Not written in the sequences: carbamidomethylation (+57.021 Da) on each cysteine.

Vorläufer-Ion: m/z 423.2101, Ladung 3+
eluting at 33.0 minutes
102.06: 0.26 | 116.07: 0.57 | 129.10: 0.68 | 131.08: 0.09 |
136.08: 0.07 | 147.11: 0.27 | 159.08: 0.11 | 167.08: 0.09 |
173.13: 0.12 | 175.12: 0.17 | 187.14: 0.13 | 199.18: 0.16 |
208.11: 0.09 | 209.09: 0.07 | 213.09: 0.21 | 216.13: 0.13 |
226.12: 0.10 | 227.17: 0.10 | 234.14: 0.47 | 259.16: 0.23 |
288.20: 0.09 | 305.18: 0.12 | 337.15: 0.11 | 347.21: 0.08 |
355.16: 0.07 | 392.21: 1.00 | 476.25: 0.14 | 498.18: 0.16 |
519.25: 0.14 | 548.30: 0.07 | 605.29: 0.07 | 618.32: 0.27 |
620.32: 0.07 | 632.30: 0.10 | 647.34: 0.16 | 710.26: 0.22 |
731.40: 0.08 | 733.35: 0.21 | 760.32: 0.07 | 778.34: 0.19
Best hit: KFAEEDGVSASK (confident, 99%)
Formula: C54H86N14O21 | Monoisotopic mass: 1266.6092 Da | Error: -0.6 ppm | Explained intensity: 44% | Bond coverage: 8 of 11 | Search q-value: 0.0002 | Neutral mass: 1266.608 Da
Peak annotations:
102.06  imm E
129.10  y1-H2O
147.11  y1
216.13  y2-H2O
234.14  y2
305.18  y3
347.21  b3
392.21  y4
476.25  b4
548.30  y6
605.29  b5

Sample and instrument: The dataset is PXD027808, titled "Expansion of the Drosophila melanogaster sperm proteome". Organism of origin: Drosophila melanogaster. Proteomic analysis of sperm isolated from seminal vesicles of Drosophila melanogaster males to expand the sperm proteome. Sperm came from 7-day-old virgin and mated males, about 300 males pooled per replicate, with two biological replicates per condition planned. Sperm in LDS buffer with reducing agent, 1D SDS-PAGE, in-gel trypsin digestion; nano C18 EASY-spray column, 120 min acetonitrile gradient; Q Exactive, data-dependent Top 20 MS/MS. Experimental condition: strain: w1118; material: sperm from seminal vesicles; time: 7 days old; medium: cornmeal medium. Protease used: trypsin. Instrument = Q Exactive.